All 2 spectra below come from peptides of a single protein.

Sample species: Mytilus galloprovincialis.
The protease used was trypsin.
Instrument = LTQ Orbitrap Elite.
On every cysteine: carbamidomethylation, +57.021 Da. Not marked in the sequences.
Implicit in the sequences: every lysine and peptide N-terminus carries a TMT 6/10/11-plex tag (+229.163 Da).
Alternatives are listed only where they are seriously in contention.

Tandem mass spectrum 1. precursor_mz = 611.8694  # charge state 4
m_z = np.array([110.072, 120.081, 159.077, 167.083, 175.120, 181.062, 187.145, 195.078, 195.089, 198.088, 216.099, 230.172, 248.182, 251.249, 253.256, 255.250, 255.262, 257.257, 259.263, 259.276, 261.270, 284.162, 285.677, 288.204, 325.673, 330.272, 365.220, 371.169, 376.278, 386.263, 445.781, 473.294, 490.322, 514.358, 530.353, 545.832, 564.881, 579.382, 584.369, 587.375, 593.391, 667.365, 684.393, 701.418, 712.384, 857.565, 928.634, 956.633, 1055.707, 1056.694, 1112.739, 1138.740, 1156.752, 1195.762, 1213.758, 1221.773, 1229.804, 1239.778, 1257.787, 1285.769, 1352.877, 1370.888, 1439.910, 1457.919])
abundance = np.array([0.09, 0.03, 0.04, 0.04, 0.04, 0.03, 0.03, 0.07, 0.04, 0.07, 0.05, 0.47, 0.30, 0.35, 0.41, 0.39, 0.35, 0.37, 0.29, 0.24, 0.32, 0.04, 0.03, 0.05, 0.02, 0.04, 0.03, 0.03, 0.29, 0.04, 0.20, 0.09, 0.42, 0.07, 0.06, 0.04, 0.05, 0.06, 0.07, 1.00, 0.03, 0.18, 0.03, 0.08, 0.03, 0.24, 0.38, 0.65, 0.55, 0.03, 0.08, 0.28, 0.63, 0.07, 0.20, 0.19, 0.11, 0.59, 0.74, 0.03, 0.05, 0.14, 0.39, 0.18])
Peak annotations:
* 587.375 = y(3)
* 956.633 = b(5)
* 1156.752 = b(7)
* 1055.707 = b(6)
* 230.172 = tag ion
* 490.322 = y(2)
* 1439.910 = b(10)-H2O
* 928.634 = a(5)
* 376.278 = y(1)
* 1138.740 = b(7)-H2O
* 857.565 = b(4)
* 1457.919 = b(10)
* 1370.888 = b(9)
* 473.294 = y(2)-NH3
* 701.418 = y(4)
* 198.088 = int NT-H2O
* 216.099 = int NT
* 1352.877 = b(9)-H2O
* 159.077 = int SA
* 684.393 = y(4)-NH3
* 285.677 = y(3)-NH3++
Likeliest peptide: VKNGVVTTISANTNPNK (confident, 99%)

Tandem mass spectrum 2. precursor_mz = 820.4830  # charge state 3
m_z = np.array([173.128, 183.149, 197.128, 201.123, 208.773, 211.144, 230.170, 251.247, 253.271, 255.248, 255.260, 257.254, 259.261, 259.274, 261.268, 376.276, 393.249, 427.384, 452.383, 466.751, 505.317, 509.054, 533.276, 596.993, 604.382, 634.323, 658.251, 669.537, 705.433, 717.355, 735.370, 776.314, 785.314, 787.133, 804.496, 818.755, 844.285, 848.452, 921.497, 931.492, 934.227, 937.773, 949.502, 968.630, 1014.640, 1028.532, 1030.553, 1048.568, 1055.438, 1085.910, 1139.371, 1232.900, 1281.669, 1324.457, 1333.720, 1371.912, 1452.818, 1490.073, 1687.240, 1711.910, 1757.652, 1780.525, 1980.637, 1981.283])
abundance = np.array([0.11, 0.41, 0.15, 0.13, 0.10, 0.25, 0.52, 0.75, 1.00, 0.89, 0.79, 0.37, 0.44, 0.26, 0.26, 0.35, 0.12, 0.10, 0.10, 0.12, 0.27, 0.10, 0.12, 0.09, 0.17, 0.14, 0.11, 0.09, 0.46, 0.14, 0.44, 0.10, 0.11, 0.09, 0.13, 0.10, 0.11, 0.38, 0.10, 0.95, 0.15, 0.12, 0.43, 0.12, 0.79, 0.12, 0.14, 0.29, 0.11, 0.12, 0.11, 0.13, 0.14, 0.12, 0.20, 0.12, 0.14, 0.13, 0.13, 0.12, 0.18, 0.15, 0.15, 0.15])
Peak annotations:
* 931.492 = b(7)-H2O
* 1014.640 = y(7)
* 230.170 = tag ion
* 705.433 = y(4)
* 735.370 = b(5)
* 949.502 = b(7)
* 848.452 = b(6)
* 376.276 = y(1)
* 1048.568 = b(8)
* 505.317 = y(2)
* 604.382 = y(3)
* 634.323 = b(4)
* 717.355 = b(5)-H2O
* 1030.553 = b(8)-H2O
* 804.496 = y(5)
* 533.276 = b(3)
Likeliest peptide: SDTTTLTVIGNIPIVTVEK (confident, 99%)

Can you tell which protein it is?
Hemicentin (MGAL_10B047027, A0A8B6FU41).